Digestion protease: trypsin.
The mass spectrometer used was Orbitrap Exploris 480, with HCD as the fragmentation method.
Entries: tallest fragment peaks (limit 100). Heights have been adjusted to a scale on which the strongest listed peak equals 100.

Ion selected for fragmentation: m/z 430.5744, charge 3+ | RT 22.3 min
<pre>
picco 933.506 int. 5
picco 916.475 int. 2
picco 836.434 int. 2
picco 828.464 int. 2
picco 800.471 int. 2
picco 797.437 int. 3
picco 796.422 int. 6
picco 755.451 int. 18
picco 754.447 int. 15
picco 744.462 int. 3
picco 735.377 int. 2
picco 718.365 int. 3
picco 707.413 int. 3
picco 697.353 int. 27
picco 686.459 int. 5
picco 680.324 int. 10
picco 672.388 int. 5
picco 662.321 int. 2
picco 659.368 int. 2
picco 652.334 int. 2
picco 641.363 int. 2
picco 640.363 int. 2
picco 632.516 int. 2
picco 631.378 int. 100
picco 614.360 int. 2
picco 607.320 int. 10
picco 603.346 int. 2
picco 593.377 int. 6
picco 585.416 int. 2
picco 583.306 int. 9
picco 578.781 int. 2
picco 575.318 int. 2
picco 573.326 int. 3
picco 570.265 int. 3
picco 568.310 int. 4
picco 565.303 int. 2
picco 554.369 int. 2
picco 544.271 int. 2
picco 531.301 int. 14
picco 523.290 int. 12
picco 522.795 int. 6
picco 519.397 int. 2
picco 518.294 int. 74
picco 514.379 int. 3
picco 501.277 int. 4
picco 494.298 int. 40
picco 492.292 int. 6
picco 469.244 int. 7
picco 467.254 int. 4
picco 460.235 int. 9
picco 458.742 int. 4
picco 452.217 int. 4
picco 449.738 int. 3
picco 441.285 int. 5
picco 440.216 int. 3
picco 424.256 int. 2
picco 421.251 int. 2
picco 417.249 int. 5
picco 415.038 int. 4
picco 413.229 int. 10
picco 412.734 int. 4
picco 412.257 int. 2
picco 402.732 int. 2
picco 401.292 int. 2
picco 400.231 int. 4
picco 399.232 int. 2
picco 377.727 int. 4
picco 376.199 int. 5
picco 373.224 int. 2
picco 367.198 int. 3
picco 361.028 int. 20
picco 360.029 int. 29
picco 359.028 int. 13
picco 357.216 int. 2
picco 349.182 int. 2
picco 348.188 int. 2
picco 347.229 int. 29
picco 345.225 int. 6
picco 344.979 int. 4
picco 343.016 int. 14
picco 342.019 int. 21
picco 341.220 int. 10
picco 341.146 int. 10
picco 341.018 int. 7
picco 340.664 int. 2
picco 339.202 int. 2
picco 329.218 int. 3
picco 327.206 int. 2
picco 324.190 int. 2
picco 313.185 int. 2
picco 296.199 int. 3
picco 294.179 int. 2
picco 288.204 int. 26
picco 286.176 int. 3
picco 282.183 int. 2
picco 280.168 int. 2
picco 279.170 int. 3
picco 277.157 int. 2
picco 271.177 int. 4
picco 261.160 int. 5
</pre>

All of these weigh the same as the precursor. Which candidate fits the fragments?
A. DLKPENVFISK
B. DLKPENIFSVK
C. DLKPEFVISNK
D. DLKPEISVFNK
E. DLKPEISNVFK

Choice A, DLKPENVFISK.

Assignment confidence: secure, 99%
Fragment ions: y(4) at 494.298; y(3) at 347.229; b(6) at 697.353; y(9)++ at 531.301; b(6)-NH3 at 680.324; internal PEN at 341.146; b(5) at 583.306; internal KPEN at 469.244; b(7) at 796.422; y(9)-NH3++ at 522.795; y(5) at 593.377; y(8) at 933.506; y(8)++ at 467.254; y(8)-NH3++ at 458.742; internal PENV at 440.216; y(6) at 707.413; a(3) at 329.218; b(6)++ at 349.182; y(8)-NH3 at 916.475; b(3) at 357.216; b(3)-H2O at 339.202; b(5)-H2O at 565.303; b(6)-NH3++ at 340.664